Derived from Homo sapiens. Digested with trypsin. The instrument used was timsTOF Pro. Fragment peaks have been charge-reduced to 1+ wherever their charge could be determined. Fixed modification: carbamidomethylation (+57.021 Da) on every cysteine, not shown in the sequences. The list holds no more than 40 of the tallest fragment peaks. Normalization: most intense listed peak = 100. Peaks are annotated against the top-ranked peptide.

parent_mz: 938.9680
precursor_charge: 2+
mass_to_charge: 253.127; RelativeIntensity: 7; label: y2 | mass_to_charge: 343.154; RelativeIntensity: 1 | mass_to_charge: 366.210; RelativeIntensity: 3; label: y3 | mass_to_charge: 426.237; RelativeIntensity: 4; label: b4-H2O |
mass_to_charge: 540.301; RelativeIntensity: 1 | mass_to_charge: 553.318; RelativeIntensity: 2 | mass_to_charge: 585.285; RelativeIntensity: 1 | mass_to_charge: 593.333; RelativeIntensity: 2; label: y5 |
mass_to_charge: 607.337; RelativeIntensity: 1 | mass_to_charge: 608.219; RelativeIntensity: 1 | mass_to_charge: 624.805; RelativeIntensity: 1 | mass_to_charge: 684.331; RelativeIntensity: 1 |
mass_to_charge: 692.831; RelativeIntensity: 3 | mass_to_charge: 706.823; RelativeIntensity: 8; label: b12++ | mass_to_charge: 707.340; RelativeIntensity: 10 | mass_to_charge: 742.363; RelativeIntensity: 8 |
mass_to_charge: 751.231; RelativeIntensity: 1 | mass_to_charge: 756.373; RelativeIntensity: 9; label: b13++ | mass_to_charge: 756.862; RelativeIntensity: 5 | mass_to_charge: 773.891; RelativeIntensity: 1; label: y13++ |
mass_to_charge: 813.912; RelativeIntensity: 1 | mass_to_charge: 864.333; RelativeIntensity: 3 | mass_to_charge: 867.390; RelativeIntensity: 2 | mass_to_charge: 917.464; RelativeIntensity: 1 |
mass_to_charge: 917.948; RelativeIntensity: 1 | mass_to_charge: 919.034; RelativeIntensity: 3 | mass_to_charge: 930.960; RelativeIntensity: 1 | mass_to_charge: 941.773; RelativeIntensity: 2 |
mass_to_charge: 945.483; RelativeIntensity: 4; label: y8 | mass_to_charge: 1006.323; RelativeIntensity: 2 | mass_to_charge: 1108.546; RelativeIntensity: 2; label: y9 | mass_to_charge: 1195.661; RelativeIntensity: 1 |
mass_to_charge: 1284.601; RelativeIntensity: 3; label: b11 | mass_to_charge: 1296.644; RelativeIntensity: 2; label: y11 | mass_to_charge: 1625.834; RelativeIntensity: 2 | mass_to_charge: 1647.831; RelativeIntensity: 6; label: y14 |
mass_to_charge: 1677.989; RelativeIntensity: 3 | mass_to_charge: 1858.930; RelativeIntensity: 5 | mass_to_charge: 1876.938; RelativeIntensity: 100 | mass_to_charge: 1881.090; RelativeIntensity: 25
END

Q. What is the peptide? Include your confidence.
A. TQTIHSTYSHQQVIPH (confidence 99%)

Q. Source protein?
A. Latent-transforming growth factor beta-binding protein 1 (LTBP1, Q14766), residues 531 to 546.

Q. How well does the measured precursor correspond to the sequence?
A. Calc. m/z 938.9687, error -0.7 ppm.